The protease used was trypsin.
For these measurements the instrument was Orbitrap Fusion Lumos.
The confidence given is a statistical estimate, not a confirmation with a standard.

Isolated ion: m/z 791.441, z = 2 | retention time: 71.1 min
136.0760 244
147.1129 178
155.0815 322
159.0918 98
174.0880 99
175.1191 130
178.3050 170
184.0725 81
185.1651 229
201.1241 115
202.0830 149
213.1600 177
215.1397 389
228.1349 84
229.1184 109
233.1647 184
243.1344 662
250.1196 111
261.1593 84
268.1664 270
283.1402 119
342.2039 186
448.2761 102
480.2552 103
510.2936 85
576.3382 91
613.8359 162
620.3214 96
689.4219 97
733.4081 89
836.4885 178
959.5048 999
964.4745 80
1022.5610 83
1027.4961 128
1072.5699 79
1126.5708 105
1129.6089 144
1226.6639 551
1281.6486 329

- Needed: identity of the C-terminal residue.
  That is lysine (K).

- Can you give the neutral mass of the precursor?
  1580.867 Da, calculated as (m/z − 1.00728) × 2.

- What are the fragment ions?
  959.5048: y9; 243.1344: b2; 1226.6639: y12; 215.1397: a2; 155.0815: PG internal; 268.1664: IPG internal; 147.1129: y1; 613.8359: y12²⁺; 1129.6089: y11; 201.1241: EV-CO internal; 229.1184: EV internal; 480.2552: y9²⁺; 620.3214: y6; 733.4081: y7; 510.2936: b5

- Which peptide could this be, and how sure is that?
  LEIPGLPELTEVGSK
Conf.: high